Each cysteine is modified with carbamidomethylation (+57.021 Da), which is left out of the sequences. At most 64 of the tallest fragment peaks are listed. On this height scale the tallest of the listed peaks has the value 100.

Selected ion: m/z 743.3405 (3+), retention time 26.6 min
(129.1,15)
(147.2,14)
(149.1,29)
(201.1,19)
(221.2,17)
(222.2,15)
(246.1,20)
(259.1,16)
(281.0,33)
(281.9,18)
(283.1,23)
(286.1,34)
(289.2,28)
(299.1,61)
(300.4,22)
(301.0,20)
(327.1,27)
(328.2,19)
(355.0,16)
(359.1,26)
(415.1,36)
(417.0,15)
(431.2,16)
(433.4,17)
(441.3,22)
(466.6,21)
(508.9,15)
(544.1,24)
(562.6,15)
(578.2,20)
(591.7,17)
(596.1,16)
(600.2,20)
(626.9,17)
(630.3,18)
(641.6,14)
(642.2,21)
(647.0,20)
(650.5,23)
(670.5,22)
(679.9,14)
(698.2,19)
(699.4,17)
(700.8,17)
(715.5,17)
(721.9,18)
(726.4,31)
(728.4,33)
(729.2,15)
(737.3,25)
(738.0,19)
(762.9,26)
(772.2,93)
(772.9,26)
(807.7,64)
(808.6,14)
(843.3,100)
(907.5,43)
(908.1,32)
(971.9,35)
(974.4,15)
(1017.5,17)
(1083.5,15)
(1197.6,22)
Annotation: y1 +K at 147.2 | y5 at 600.2 | y13 2+ at 728.4 | y14 2+ +S at 772.2 | y15 2+ +A at 807.7 | y16 2+ +A at 843.3 | y16 3+ at 562.6 | y17 2+ +E at 907.5 | y18 2+ +E at 971.9 | b3 +(+27.99)-GAE at 286.1 | b4 +E at 415.1 | b5 +E at 544.1 | b11 2+ at 578.2 | y1-H2O or a2 at 129.1
Sequence: (+27.99)-GAEEEAASERPGGEETEARPK - 0.75
Measured neutral mass: 2227.000 Da

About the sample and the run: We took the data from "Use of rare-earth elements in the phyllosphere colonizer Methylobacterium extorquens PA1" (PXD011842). The sample was sourced from Methylorubrum extorquens PA1. Sample details: strain: PA1; material: bacterial cells. The protein sample was treated with trypsin for digestion. MS instrument: Orbitrap Fusion | fragmentation: HCD. Fragment tolerance: 0.5 m/z.